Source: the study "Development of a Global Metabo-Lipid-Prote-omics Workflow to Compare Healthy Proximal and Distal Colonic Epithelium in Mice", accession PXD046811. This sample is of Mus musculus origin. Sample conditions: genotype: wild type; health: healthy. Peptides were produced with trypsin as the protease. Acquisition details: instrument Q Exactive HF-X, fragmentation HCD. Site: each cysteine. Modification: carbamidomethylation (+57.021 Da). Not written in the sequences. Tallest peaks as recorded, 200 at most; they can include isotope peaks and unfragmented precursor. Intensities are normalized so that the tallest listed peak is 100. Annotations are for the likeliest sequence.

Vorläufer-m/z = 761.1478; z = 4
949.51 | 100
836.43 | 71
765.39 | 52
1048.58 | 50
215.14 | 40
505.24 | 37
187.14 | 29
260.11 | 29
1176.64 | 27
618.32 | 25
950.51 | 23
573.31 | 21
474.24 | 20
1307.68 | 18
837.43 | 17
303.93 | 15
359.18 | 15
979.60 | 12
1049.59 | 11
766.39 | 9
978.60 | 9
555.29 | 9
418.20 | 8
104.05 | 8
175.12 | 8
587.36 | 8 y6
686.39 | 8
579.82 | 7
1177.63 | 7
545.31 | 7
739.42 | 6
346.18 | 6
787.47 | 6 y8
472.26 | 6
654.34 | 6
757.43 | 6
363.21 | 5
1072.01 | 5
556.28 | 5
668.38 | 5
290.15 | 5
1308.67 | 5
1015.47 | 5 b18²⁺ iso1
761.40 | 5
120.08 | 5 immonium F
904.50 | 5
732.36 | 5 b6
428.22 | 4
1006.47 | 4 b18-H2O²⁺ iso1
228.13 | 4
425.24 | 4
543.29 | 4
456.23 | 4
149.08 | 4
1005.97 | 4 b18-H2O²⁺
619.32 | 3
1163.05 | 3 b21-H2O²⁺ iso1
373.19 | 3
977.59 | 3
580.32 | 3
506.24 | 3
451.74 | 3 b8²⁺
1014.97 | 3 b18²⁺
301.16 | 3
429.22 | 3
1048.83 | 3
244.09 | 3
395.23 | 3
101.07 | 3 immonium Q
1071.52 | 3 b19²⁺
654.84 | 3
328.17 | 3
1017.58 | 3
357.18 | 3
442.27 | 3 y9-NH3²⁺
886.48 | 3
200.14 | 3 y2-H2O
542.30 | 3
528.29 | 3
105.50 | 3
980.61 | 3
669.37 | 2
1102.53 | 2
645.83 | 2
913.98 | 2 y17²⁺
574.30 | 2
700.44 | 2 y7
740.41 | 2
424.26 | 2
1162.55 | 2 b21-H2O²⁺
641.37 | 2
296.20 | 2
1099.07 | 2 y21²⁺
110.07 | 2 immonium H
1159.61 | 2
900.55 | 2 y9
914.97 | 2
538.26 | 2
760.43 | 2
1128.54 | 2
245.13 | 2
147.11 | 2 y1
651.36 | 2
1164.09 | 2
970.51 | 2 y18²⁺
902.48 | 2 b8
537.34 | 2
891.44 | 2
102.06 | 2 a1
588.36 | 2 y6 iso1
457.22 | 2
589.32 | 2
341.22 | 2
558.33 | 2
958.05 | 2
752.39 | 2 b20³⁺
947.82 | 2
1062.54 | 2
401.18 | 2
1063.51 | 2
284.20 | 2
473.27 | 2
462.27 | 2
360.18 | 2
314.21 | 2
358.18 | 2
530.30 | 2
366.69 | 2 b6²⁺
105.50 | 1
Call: ERVEAFLGAELCQEAHSTILSILGQAAK [fairly confident]
Modified residues: only the fixed ones | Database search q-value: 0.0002 | Taxon: Mus musculus
Probably co-isolated: TLMQVLAFLSQDR (2+, m/z 761.41): 175.12 y1 | 215.14 b2 | 290.15 y2 | 346.18 b3 | 418.20 y3 | 474.24 b4 | 505.24 y4 | 573.31 b5 | 618.32 y5 | 686.39 b6 | 757.43 b7 | 765.39 y6 | 836.43 y7 | 904.50 b8 | 949.51 y8 | 1017.58 b9 | 1048.58 y9 | 1176.64 y10 | 1307.68 y11